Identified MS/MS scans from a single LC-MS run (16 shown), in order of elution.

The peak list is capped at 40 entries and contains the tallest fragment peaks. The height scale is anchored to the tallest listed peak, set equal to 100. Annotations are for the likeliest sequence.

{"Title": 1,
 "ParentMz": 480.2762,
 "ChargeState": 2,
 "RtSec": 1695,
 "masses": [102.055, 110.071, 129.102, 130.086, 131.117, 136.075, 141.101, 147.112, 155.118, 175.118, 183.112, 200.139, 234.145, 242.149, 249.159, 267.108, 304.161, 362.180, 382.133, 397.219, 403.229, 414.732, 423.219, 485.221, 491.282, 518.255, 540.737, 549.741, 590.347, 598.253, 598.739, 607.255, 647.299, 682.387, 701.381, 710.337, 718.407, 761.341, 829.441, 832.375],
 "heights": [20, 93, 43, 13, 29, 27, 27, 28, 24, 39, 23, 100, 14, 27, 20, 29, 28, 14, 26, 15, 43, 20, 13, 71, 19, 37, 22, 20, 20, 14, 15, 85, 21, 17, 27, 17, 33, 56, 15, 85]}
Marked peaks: [(147.112, "y1 +K"), (234.145, "y2 +S"), (491.282, "y5 +GTV"), (590.347, "y6 +V"), (718.407, "y7 +Q"), (242.149, "b2 +LQ"), (129.102, "y1-H2O"), (130.086, "y1-NH3"), (701.381, "y7-NH3"), (829.441, "y8-NH3"), (414.732, "y8-H2O++")]
Sequence: LQQVGTVSK (99%)
Probable co-eluting peptide: NIDEHANEDVER [z=3] - y1 175.118, y2 304.161, y3 403.229, y4 518.255, y5 647.299, y6 761.341, y7 832.375

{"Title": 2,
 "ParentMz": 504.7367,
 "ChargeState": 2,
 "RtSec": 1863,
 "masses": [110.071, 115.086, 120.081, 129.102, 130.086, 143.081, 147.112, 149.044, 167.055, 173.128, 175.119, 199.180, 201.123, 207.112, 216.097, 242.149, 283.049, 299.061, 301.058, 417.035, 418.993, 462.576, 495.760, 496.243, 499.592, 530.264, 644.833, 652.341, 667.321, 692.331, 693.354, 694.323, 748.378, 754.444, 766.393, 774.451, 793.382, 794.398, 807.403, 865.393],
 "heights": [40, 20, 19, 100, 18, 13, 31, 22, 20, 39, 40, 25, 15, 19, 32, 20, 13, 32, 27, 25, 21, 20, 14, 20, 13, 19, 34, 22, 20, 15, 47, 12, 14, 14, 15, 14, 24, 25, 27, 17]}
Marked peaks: [(175.119, "y1 +R"), (692.331, "y6"), (793.382, "y7 +T"), (216.097, "b2 +SQ"), (120.081, "immonium F")]
Sequence: SQTFSPGER (90%)

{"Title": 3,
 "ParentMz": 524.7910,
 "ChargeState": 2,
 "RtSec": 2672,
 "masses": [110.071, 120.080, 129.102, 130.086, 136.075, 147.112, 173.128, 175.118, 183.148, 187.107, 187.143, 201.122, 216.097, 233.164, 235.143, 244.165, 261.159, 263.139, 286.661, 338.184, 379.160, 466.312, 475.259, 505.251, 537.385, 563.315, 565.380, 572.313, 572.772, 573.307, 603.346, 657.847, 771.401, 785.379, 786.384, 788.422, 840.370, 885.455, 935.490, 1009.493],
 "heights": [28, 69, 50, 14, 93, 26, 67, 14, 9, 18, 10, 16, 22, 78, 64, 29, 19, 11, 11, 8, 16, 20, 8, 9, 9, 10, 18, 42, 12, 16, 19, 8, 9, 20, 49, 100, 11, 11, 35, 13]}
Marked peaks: [(147.112, "y1 +K"), (603.346, "y6"), (788.422, "y8 +GQ"), (935.490, "y9 +F"), (261.159, "b2 +IF"), (129.102, "y1-H2O"), (130.086, "y1-NH3"), (771.401, "y8-NH3"), (233.164, "a2"), (216.097, "int. NT"), (120.080, "immonium F")]
Sequence: IFGQANTAVK (90%)

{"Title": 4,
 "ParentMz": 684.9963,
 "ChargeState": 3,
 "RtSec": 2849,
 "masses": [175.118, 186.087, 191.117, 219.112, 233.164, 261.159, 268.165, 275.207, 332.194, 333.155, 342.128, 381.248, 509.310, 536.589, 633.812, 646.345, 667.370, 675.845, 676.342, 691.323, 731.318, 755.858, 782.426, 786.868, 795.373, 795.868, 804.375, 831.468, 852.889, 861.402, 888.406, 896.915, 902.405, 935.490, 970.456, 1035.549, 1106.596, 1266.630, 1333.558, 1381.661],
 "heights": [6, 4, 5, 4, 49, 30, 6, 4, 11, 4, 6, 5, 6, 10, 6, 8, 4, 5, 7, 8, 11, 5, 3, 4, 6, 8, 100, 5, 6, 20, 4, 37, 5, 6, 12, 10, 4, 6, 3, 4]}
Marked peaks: [(275.207, "y2 +KK"), (646.345, "y6"), (831.468, "y8 +GK"), (1035.549, "y10 +GF"), (1106.596, "y11 +A"), (1266.630, "y12 +C(+57.02)"), (633.812, "y12++"), (1381.661, "y13 +D"), (691.323, "y13++"), (755.858, "y14++ +E"), (804.375, "y15++ +P"), (861.402, "y16++ +N"), (896.915, "y17++ +A"), (970.456, "y18++ +F"), (261.159, "b2 +IF"), (332.194, "b3 +A"), (795.373, "y15-H2O++"), (795.868, "y15-NH3++"), (852.889, "y16-NH3++"), (888.406, "y17-NH3++"), (233.164, "a2"), (186.087, "int. AN"), (191.117, "int. FA-CO"), (219.112, "int. FA"), (333.155, "int. FAN"), (342.128, "int. PED")]
Sequence: IFANPEDC(+57.02)AGFGKGENAKK (99%)

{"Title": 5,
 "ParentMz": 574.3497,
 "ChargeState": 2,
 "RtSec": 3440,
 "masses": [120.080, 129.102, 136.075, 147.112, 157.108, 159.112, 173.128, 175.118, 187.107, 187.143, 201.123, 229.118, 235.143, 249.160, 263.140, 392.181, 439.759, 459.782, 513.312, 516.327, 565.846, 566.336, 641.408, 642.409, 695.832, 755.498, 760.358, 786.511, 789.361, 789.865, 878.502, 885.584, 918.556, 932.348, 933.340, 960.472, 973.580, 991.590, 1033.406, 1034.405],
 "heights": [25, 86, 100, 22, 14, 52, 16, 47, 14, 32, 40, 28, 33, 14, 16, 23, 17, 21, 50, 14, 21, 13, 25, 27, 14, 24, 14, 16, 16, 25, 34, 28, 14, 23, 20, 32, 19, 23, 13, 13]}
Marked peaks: [(175.118, "y1 +R"), (878.502, "y8"), (439.759, "y8++"), (991.590, "y9 +L"), (973.580, "b9"), (157.108, "y1-H2O")]
Sequence: RLPPLPAVER (90%)

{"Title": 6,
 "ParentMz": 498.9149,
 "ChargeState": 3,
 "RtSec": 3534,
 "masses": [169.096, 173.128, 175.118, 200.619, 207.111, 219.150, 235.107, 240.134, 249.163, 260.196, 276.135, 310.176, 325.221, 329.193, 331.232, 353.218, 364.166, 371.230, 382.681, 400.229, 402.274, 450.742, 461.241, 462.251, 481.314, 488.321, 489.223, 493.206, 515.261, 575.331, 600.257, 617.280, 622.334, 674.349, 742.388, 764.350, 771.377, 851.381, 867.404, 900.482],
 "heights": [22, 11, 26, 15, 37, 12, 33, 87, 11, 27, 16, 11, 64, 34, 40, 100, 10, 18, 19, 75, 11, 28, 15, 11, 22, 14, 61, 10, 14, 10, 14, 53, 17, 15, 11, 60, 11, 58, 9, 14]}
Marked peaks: [(175.118, "y1 +R"), (400.229, "y3 +PQ"), (200.619, "y3++"), (515.261, "y4 +D"), (742.388, "y6 +NI"), (674.349, "y11++"), (867.404, "b7")]
Sequence: FPEHELNIDPQR (90%)

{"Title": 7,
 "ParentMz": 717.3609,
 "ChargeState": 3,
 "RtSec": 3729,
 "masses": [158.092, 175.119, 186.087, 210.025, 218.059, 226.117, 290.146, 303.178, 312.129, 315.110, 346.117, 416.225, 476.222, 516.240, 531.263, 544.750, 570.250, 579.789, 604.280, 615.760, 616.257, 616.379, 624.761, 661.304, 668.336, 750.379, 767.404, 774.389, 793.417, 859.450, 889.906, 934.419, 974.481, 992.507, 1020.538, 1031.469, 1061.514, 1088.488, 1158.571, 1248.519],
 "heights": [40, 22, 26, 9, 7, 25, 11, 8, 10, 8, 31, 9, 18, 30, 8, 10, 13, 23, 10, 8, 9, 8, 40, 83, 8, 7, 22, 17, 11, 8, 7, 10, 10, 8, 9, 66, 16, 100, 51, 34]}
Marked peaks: [(175.119, "y1 +R"), (303.178, "y2 +Q"), (616.379, "y5 +TLV"), (859.450, "y7 +QD"), (974.481, "y8 +D"), (1061.514, "y9 +S"), (531.263, "y9++"), (1158.571, "y10 +P"), (579.789, "y10++"), (767.404, "b9"), (992.507, "b11 +PQ"), (158.092, "y1-NH3"), (750.379, "b9-NH3"), (226.117, "int. GAP")]
Sequence: VPANSAVGAPQPSDQDTLVQR (90%)

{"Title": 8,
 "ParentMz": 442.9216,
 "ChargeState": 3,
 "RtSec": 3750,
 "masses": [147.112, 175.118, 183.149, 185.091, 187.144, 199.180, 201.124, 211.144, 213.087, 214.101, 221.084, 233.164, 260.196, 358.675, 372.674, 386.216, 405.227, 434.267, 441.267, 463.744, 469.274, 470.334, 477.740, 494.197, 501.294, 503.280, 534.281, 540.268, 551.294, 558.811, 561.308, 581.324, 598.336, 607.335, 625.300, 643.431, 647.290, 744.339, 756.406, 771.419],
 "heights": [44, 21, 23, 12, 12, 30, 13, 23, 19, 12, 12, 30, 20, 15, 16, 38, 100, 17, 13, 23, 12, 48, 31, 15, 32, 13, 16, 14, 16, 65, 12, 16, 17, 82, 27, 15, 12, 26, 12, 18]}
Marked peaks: [(147.112, "y1 +K"), (260.196, "y2 +L"), (187.144, "y3++ +I"), (558.811, "y10++"), (607.335, "y11++ +P"), (405.227, "y11+++"), (211.144, "b2 +IP"), (598.336, "y11-H2O++"), (183.149, "a2")]
Sequence: IPVLETDEGILK (90%)

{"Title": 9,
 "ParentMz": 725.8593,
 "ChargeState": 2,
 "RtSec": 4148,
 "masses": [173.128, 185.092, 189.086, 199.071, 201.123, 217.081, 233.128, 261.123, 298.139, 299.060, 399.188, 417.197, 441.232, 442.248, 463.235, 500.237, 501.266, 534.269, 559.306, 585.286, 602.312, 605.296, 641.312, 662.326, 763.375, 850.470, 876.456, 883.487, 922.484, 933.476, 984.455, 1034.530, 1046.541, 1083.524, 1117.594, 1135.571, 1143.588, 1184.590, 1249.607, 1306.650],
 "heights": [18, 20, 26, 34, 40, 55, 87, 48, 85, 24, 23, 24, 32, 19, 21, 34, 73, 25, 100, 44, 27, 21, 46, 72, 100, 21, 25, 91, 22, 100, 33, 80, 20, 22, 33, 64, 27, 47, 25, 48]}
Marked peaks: [(463.235, "y4"), (534.269, "y5 +A"), (605.296, "y6 +A"), (662.326, "y7 +G"), (763.375, "y8 +T"), (876.456, "y9 +L"), (933.476, "y10 +G"), (1034.530, "y11 +T"), (1135.571, "y12 +T"), (217.081, "b2 +DT"), (417.197, "b4 +VT"), (201.123, "y2-NH3"), (199.071, "b2-H2O"), (298.139, "b3-H2O"), (399.188, "b4-H2O"), (500.237, "b5-H2O"), (189.086, "a2")]
Sequence: DTVTTGLTGAANMAK (99%)

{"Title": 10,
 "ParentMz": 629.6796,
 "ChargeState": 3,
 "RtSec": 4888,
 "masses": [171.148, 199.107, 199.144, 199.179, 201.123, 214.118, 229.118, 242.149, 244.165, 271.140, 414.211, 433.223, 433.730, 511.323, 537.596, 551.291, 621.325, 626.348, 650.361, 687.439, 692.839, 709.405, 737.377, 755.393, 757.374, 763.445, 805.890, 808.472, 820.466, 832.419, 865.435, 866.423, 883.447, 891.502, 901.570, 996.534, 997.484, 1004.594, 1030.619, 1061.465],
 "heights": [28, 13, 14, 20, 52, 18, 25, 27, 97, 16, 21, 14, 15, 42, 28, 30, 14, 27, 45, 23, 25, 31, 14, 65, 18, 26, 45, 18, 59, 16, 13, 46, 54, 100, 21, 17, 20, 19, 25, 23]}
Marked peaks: [(244.165, "y2 +PK"), (511.323, "y5 +GPL"), (626.348, "y6 +D"), (755.393, "y7 +E"), (883.447, "y8 +Q"), (996.534, "y9 +L"), (551.291, "b6"), (650.361, "b7 +V"), (763.445, "b8 +L"), (820.466, "b9 +G"), (891.502, "b10 +A"), (1004.594, "b11 +L"), (737.377, "y7-H2O"), (865.435, "y8-H2O"), (866.423, "y8-NH3"), (433.223, "y8-H2O++"), (242.149, "int. LQ")]
Sequence: AATHGLVLGALQEDGPLPK (99%)

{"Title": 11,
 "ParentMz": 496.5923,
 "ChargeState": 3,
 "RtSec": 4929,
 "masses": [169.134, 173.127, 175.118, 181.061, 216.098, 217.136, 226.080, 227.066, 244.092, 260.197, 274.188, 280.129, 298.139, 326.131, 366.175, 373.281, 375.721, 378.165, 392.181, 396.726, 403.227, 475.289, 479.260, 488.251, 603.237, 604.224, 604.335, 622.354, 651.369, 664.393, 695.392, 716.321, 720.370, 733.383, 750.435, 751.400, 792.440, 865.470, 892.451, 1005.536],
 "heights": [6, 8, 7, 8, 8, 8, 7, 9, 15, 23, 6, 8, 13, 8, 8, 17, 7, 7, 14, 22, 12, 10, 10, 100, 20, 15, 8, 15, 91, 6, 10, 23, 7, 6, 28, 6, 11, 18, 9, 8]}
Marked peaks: [(175.118, "y1 +R"), (274.188, "y2 +V"), (403.227, "y3 +E"), (892.451, "y8"), (1005.536, "y9 +L"), (217.136, "a2")]
Sequence: LMTHLFGDGLEVR (90%)

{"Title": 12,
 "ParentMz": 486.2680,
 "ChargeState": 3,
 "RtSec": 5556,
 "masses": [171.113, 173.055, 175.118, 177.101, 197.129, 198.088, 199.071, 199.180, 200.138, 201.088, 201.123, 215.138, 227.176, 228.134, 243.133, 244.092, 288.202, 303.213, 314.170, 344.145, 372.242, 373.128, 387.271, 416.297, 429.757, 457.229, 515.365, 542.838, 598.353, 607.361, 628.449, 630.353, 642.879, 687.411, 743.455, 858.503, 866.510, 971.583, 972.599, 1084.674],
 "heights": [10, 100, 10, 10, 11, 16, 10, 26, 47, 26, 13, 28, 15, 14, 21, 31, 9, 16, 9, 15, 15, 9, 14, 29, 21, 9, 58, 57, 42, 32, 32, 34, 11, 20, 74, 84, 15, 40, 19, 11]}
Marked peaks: [(303.213, "y2 +RK"), (416.297, "y3 +I"), (515.365, "y4 +V"), (628.449, "y5 +I"), (372.242, "y6++ +D"), (858.503, "y7 +D"), (429.757, "y7++"), (971.583, "y8 +L"), (1084.674, "y9 +L"), (542.838, "y9++"), (607.361, "y10++ +E"), (642.879, "y11++ +A"), (173.055, "b2 +DG"), (244.092, "b3 +A"), (200.138, "y3-NH3++"), (598.353, "y10-H2O++"), (199.180, "int. LL-CO"), (201.088, "int. AE"), (215.138, "int. EL-CO"), (227.176, "int. LL"), (243.133, "int. EL"), (314.170, "int. AEL"), (344.145, "int. LDD"), (457.229, "int. LLDD")]
Sequence: DGAELLDDIVIRK (99%)

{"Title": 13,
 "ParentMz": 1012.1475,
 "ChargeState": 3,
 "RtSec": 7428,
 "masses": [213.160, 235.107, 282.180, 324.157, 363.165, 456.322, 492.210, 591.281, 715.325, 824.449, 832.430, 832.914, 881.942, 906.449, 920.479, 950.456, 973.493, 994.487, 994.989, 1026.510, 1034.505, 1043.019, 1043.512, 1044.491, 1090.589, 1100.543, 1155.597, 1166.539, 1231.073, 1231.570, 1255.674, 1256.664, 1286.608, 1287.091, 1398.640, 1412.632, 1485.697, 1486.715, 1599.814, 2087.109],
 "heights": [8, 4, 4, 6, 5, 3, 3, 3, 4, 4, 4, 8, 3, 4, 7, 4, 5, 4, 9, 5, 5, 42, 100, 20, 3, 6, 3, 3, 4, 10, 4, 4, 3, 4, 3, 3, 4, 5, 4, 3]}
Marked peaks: [(1026.510, "y8"), (1255.674, "y10 +TK"), (1485.697, "y12 +DD"), (994.487, "y16++"), (1043.019, "y17++ +P"), (1100.543, "y18++ +D"), (213.160, "b2 +VI"), (1034.505, "y17-NH3++"), (282.180, "b3-H2O"), (324.157, "int. PPE"), (363.165, "int. SFQ"), (492.210, "int. SFQE"), (994.989, "y16++ M+1")]
Sequence: VISFQEMDPPEYIDDTKSDIIFFER (90%)

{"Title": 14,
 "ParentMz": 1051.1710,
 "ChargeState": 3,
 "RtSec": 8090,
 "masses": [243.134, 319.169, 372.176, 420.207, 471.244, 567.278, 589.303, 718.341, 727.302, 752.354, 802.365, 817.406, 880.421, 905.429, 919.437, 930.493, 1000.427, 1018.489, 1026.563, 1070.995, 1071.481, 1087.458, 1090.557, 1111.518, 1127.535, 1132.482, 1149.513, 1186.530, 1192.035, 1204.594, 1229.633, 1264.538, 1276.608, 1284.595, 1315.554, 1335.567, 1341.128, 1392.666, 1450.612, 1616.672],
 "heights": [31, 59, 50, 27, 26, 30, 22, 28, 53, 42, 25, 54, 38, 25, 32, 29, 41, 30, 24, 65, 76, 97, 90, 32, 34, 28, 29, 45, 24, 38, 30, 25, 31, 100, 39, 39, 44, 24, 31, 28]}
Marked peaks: [(752.354, "y6"), (880.421, "y7 +Q"), (1090.557, "y9 +PI"), (1204.594, "y10 +N"), (1392.666, "y12 +GM"), (1111.518, "y20++"), (589.303, "b6"), (718.341, "b7 +E"), (817.406, "b8 +V"), (930.493, "b9 +I"), (1229.633, "b12 +PMA"), (1026.563, "y9-CH4SO")]
Sequence: AFADALEVIPMALSENSGMNPIQTM(+15.99)TEVR (90%)

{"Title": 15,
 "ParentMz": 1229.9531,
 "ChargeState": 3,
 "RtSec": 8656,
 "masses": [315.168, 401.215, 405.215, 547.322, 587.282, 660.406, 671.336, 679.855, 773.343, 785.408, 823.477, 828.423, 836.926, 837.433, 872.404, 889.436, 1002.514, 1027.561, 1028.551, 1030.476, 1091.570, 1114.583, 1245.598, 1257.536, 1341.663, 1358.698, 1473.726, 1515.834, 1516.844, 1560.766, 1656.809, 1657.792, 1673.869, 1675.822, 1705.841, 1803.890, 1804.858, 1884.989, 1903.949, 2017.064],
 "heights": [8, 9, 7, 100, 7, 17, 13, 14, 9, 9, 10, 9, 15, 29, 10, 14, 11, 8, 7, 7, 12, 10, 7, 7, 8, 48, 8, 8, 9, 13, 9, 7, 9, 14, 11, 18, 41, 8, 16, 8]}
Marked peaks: [(547.322, "y5"), (660.406, "y6 +L"), (823.477, "y7 +Y"), (1027.561, "y9 +GF"), (1114.583, "y10 +S"), (679.855, "y12++ +PF"), (1473.726, "y13 +D"), (1560.766, "y14 +S"), (1675.822, "y15 +D"), (1803.890, "y17 +GA"), (405.215, "b3 +QYL"), (889.436, "b8"), (1002.514, "b9 +I"), (1245.598, "b11 +DQ"), (1358.698, "b12 +I"), (1884.989, "b17"), (671.336, "y12-NH3++"), (1657.792, "y15-H2O"), (587.282, "b5-NH3"), (773.343, "b7-NH3"), (872.404, "b8-NH3"), (1341.663, "b12-NH3"), (401.215, "int. PGFV")]
Sequence: QYLAQEGVIDQISNIIVGADSDPFSGFYLPGFVK (90%)

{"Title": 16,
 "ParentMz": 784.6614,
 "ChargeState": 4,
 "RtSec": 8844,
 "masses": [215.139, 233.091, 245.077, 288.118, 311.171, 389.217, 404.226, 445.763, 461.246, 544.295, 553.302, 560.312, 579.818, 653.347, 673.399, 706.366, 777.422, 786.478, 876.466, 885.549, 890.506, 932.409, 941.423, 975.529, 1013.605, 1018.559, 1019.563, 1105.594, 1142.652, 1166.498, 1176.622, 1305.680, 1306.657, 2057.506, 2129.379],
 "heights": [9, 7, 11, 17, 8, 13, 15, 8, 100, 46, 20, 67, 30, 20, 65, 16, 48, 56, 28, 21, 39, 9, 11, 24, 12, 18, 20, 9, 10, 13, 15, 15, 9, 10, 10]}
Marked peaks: [(404.226, "y4"), (461.246, "y5 +G"), (560.312, "y6 +V"), (673.399, "y7 +L"), (786.478, "y8 +I"), (885.549, "y9 +V"), (1013.605, "y10 +Q"), (1142.652, "y11 +E"), (777.422, "b8"), (890.506, "b9 +L"), (1018.559, "b10 +Q"), (1105.594, "b11 +S"), (1176.622, "b12 +A"), (1305.680, "b13 +E"), (245.077, "int. DE"), (288.118, "int. SAE"), (1019.563, "b10 M+1")]
Sequence: VPGPVQQALQSAEMSLDEIEQVILVGGATR (90%)

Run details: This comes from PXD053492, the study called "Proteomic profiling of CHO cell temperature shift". Material from Cricetulus griseus was analysed. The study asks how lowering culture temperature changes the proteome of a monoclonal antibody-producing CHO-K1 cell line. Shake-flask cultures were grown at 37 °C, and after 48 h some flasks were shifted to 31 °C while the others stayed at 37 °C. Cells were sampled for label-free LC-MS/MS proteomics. Sample details: strain: CHO-K1 (monoclonal antibody producing); material: cells; medium: SFM-II; treatment: temperature shift to 31 °C. The protease used was trypsin. Note that the data were acquired on Orbitrap Eclipse with HCD fragmentation.